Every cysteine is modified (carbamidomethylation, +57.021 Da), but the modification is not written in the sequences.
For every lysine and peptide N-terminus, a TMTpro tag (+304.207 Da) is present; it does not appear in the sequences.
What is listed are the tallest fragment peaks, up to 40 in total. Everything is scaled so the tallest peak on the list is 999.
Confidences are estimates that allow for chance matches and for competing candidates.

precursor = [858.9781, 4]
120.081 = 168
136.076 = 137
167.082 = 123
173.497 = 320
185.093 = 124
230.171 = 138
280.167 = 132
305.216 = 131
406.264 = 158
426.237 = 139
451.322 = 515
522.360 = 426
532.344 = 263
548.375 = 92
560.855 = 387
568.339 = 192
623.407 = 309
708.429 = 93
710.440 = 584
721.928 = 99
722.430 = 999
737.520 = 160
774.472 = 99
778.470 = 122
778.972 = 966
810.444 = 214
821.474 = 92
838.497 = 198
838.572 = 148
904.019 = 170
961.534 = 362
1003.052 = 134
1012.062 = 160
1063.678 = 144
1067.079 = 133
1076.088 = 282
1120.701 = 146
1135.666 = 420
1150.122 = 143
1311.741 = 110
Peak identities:
y1 451.322
y2 522.360
y3 623.407
y4 710.440
y5 838.497
y8 1135.666
y8(2+) 568.339
b1 737.520
b2 838.572
b4 1063.678
b4(2+) 532.344
b5 1120.701
b5(2+) 560.855
b8(2+) 722.430
b9(2+) 778.972
b11(2+) 904.019
b12(2+) 961.534
b13(2+) 1012.062
b14(2+) 1076.088
y5-NH3 821.474
b13-H2O(2+) 1003.052
b14-H2O(2+) 1067.079
internal PS-H2O 167.082
internal PS 185.093
internal PSLQ 426.237
F immonium 120.081
Y immonium 136.076
whole tag 305.216
Putative peptide: KTPQGPPEIYSDTQFPSLQSTAK [99%]
Modified residues: only the fixed ones; Formula: C136[13C]21H249N31[15N]6O47; Calculated mass: 3431.8758 Da; Species: Mus musculus; Precursor neutral mass: 3431.883 Da

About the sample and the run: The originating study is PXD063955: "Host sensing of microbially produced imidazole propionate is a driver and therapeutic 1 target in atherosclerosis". The sample was sourced from Mus musculus. The study tests whether the microbial metabolite imidazole propionate (ImP) drives atherosclerosis through the imidazoline-1 receptor in myeloid cells. Mouse bone marrow-derived macrophages and embryonic fibroblasts were treated in vitro with or without ImP (10 µM), with or without the receptor antagonist AGN192403, for 3 h, then analysed by proteomics and phosphoproteomics. Digestion enzyme: trypsin. Data were collected with HCD fragmentation on Orbitrap Fusion.